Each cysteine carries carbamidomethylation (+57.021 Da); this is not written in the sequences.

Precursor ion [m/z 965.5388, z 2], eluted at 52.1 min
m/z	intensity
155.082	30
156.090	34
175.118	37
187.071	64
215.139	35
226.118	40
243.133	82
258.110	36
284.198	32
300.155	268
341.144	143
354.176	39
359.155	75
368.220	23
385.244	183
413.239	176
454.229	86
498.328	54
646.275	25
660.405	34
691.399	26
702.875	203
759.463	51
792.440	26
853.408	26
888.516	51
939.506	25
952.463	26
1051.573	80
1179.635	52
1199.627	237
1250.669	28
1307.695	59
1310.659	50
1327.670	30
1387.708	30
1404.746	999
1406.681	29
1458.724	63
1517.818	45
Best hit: LEGLIPGAQYEVTVVSVR
Probability: 99%
Formula: C87H144N22O27; Calculated mass: 1929.0571 Da; Share of listed intensity explained: 72%; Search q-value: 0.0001; Observed mass: 1929.063 Da; Residues the ladder does not order: L1-E2, T13-V17
Assigned peaks: {"PG internal": 155.082, "y1": 175.118, "EG internal": 187.071, "a2": 215.139, "PGA internal": 226.118, "b2": 243.133, "GLI internal": 284.198, "b3": 300.155, "PGAQ internal": 354.176, "a4": 385.244, "b4": 413.239, "y6": 660.405, "y13²⁺": 702.875, "y7": 759.463, "y8": 888.516, "y9": 1051.573, "y10": 1179.635, "y11": 1250.669, "y12": 1307.695, "y13-NH3": 1387.708, "y13": 1404.746, "y14": 1517.818}

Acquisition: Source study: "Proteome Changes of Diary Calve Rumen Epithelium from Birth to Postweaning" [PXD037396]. The sample originates from Bos taurus. Recorded for this sample: strain: Holstein; material: rumen epithelium. Cleavage enzyme: trypsin. Acquired on Q Exactive HF with HCD.